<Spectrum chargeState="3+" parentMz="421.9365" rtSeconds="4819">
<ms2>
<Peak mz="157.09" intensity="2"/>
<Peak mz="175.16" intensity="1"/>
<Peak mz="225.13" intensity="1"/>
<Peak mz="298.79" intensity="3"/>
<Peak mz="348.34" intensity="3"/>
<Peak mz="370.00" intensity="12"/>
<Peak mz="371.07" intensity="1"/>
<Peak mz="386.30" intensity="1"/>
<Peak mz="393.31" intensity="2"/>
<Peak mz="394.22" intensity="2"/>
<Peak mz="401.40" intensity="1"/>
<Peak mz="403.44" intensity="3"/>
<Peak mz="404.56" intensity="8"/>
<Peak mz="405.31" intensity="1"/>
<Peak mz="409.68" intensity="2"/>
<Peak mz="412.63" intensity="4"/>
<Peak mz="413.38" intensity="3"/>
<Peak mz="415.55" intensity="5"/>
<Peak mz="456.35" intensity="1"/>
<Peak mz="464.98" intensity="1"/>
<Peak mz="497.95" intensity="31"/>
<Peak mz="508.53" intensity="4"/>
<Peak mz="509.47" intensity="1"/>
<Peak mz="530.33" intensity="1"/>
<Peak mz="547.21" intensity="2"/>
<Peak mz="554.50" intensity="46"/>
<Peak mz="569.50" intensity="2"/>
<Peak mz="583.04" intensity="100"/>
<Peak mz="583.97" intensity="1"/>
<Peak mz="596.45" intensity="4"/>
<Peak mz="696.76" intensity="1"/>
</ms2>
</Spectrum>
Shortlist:
1) VGLWLVPKPVR (low)
2) VGLWIVPKPVR (low)
The I/L forms fit the peaks equally well.
Measured neutral mass: 1262.788 Da
What each peak is (first sequence): 583.04 = y10(2+), 554.50 = y9(2+), 497.95 = y8(2+), 370.00 = y9(3+), 404.56 = y7(2+), 596.45 = y5, 348.34 = y6(2+), 298.79 = y5(2+), 157.09 = b2

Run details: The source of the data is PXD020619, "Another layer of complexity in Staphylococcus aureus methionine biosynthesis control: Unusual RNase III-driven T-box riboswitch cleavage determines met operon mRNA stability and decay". The sample material stems from Staphylococcus aureus subsp. aureus str. Newman. Digest: trypsin. Precursor fragmentation: CID. Fragment masses are of low resolution, good to about 0.5 m/z.